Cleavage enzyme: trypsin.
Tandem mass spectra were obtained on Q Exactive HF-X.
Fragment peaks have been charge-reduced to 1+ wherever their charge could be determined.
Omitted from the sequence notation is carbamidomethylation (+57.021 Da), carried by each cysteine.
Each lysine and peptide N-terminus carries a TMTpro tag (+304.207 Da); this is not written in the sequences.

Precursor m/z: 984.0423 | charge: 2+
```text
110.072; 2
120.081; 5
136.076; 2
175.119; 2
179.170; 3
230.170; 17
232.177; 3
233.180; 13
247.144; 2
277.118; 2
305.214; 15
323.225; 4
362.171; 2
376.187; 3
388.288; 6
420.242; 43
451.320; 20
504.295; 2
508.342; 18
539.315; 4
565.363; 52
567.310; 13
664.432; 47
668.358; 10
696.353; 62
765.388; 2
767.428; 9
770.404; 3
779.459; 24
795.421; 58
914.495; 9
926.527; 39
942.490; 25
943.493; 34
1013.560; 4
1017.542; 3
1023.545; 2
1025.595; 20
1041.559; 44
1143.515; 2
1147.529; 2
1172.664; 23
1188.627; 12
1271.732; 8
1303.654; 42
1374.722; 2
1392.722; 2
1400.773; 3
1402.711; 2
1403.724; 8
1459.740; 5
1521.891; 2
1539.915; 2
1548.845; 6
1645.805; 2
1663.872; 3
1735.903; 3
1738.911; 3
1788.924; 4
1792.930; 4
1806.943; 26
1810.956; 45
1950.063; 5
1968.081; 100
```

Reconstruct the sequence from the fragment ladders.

The precursor ion at m/z 984.0423 carries charge 2+, so its neutral mass is 1966.070 Da.

y fragments, read from the C-terminus, starting with one water and one proton (19.018):
y1 451.320: +432.302 = K(+304.21)
y2 508.342: +57.022 = G
y3 565.363: +57.021 = G
y4 664.432: +99.069 = V
y5 779.459: +115.027 = D
y6 926.527: +147.068 = F
y7 1025.595: +99.068 = V
y8 1172.664: +147.069 = F
y9 1271.732: +99.068 = V
y10 1400.773: +129.041 = E
Mass difference, last y ion to MH+: 566.30 = a mass that would fit D + F, or M + M, after taking off the terminal +304.21

Beginning at a proton (1.007), read the b ions from the N-terminus:
b1 420.242: +419.235 = D with the terminal +304.21
b2 567.310: +147.068 = F
b3 696.353: +129.043 = E
b4 795.421: +99.068 = V
b5 942.490: +147.069 = F
b6 1041.559: +99.069 = V
b7 1188.627: +147.068 = F
b8 1303.654: +115.027 = D
b9 1402.711: +99.057 = V
b10 1459.740: +57.029 = G
The last b ion falls 489.33 short of MH+ minus water, which corresponds to a mass that would fit G + K(+304.21)

Match: DFEVFVFDVGGK, calculated mass 1966.070 Da.

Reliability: firm
Ions assigned:
696.353	b3
795.421	b4
565.363	y3
664.432	y4
1041.559	b6
420.242	b1
1303.654	b8
926.527	y6
942.490	b5
779.459	y5
1172.664	y8
1025.595	y7
451.320	y1
508.342	y2
305.214	tag ion
567.310	b2
1188.627	b7
668.358	a3
914.495	a5
767.428	a4
1271.732	y9
1459.740	b10
120.081	Imm-F
1013.560	a6
539.315	a2
1400.773	y10
376.187	internal-FEV
277.118	internal-FE
247.144	internal-VF
1374.722	a9
1402.711	b9
362.171	internal-VFD
504.295	y7-18^2
1023.545	b6-18